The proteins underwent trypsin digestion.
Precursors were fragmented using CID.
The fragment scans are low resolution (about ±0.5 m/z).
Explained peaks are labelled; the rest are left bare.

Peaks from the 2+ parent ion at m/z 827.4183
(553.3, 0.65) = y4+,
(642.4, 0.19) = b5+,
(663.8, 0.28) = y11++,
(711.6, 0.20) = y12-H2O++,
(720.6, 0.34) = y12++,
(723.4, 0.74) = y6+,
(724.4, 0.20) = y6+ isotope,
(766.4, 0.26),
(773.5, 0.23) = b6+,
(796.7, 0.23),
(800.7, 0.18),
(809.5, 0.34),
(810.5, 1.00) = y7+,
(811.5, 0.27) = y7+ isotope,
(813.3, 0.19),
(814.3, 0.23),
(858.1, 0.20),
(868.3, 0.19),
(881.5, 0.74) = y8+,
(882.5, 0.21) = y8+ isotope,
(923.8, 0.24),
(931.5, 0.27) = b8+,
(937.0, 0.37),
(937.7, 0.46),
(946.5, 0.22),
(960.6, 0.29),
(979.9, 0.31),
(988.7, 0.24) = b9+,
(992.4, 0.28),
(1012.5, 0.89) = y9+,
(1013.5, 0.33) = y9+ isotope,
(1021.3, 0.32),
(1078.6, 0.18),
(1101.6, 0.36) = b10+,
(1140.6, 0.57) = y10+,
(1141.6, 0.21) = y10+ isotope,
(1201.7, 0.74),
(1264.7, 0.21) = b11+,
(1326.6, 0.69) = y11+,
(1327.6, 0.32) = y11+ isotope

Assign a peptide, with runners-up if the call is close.
TLIWQMASGLYQDK
Match confidence: high, 99%

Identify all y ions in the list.
y4, y6, y7, y8, y9, y10, y11 and y12.

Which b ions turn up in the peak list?
b5, b6, b8, b9, b10 and b11.

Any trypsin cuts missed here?
None were missed.